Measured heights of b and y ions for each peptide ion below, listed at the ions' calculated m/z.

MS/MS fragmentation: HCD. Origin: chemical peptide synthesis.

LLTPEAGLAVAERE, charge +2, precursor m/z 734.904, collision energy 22
* 148.060:1 [y1]
* 227.175:24 [b2]
* 304.162:2 [y2]
* 328.223:31 [b3]
* 425.276:1 [b4]
* 433.204:2 [y3]
* 504.241:7 [y4]
* 522.770:1 [y10^2+]
* 554.318:1 [b5]
* 571.296:100 [y11^2+]
* 603.310:4 [y5]
* 621.820:58 [y12^2+]
* 625.356:4 [b6]
* 661.377:2 [b13^2+]
* 674.347:5 [y6]
* 678.362:1 [y13^2+]
* 682.377:1 [b7]
* 787.431:1 [y7]
* 795.461:1 [b8]
* 844.452:5 [y8]
* 866.498:1 [b9]
* 915.489:2 [y9]
* 965.567:1 [b10]
* 1036.604:1 [b11]
* 1044.532:1 [y10]
* 1141.585:20 [y11]
* 1165.646:1 [b12]
* 1242.632:5 [y12]
* 1355.717:1 [y13]

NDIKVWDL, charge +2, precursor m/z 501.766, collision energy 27
* 132.102:47 [y1]
* 230.077:39 [b2]
* 247.129:31 [y2]
* 343.161:21 [b3]
* 433.208:8 [y3]
* 436.219:4 [b7^2+]
* 471.256:4 [b4]
* 532.277:3 [y4]
* 570.325:18 [b5]
* 660.372:100 [y5]
* 756.404:11 [b6]
* 773.456:39 [y6]
* 871.431:27 [b7]
* 888.483:10 [y7]

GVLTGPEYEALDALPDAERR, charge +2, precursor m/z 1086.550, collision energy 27
* 175.119:23 [y1]
* 331.220:34 [y2]
* 531.300:72 [y4]
* 743.379:12 [y6]
* 759.881:10 [y13^2+]
* 901.439:9 [y16^2+]
* 927.501:100 [y8]
* 999.494:10 [b19^2+]
* 1017.489:12 [b10]
* 1058.039:9 [y19^2+]
* 1245.600:34 [b12]
* 1429.721:12 [b14]
* 1641.801:13 [b16]